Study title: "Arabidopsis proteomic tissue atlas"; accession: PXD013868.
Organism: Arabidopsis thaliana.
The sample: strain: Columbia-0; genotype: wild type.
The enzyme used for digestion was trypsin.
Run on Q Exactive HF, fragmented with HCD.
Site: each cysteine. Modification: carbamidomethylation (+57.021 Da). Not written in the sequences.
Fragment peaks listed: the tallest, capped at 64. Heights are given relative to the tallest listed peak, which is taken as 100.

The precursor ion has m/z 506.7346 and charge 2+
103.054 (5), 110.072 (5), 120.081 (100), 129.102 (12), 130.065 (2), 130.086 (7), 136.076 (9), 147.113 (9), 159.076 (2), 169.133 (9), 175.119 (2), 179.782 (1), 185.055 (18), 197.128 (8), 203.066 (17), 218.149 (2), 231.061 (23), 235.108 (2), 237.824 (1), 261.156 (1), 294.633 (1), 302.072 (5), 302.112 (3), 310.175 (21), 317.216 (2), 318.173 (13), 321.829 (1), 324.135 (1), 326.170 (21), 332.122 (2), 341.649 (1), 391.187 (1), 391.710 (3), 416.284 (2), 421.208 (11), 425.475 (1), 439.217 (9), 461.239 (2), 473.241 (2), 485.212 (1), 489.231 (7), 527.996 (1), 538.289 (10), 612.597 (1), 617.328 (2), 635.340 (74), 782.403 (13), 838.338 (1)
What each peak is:
* 147.113 = y1 +K
* 310.175 = y2 +Y
* 439.217 = y3 +E
* 538.289 = y4 +V
* 635.340 = y5 +P
* 318.173 = y5++
* 782.403 = y6 +F
* 391.710 = y6++
* 231.061 = b2 +DD
* 129.102 = y1-H2O
* 130.086 = y1-NH3
* 421.208 = y3-H2O
* 617.328 = y5-H2O
* 203.066 = a2
* 169.133 = internal PV-CO
* 197.128 = internal PV
* 326.170 = internal PVE
* 473.241 = internal FPVE
* 489.231 = internal PVEY
* 120.081 = immonium F
* 136.076 = immonium Y
Match: DDFPVEYK (confidence 0.99)
PTMs: none
Precursor error: -0.3 ppm
Explained intensity: 84%
Cleavages seen: 6 of 7
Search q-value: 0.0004
Stretches of unproven order: none